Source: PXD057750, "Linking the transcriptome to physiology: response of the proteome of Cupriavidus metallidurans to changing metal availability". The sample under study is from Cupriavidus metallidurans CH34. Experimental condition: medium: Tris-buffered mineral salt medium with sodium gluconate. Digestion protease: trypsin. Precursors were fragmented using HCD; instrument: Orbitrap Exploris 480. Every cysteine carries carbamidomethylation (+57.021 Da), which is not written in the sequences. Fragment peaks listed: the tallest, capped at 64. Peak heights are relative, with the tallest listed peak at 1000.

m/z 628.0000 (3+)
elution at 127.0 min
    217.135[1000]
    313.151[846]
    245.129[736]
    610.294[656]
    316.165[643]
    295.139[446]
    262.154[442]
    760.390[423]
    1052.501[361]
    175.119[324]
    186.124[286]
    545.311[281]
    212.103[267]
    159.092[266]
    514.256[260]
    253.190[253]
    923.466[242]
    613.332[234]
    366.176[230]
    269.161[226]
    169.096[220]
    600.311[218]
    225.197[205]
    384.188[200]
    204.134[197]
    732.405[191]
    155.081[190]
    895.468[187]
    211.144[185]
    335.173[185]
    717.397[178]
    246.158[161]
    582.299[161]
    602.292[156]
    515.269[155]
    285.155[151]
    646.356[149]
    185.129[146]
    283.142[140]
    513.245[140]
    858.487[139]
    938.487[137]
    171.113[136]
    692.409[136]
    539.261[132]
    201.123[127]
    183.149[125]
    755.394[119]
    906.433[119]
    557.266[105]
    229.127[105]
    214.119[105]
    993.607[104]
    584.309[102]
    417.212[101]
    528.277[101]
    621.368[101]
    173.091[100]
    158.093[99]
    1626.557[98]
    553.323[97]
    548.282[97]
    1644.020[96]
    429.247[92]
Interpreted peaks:
y(2)-H2O+ 186.124
y(2)+ 204.134
y(3)+ 335.173
b(4)+ 514.256
y(5)-NH3+ 528.277
y(5)+ 545.311
b(10)-NH3++ 610.294
b(5)+ 613.332
y(6)+ 646.356
y(7)+ 717.397
a(6)+ 732.405
b(6)+ 760.390
a(7)+ 895.468
b(7)-NH3+ 906.433
b(7)+ 923.466
b(8)+ 1052.501
Proposed peptides:
1. LREDVFYELATPLMGK, probability 99%
Modified residues: none
Molecular formula: C86H136N20O25S
Calculated monoisotopic mass: 1880.9706 Da
Matched intensity: 28%
Cleavages seen: 10 of 15
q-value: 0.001
Species: Cupriavidus metallidurans
Neutral mass: 1880.978 Da